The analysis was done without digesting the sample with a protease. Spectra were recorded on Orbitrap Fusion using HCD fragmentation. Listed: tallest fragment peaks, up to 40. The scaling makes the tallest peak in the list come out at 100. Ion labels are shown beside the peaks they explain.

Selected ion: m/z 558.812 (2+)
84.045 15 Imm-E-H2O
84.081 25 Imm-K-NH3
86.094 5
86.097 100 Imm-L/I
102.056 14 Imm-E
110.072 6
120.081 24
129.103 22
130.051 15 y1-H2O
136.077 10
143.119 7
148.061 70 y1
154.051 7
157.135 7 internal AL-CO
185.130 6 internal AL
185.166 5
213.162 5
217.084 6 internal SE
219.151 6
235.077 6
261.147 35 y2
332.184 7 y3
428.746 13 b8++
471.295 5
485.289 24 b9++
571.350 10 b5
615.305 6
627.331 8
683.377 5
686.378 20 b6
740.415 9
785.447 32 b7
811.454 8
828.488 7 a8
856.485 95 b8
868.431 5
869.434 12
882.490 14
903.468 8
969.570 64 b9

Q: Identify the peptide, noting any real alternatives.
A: KLSEIDVALE (very high, 99%)

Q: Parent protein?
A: EF-hand domain-containing protein D1 (EFHD1, Q9BUP0), residues 174 to 183.

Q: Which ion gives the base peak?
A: The annotation at m/z 86.097 is Imm-L/I, which stands for the immonium ion of leucine or isoleucine.

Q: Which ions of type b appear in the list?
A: b5, b6, b7, b8 and b9.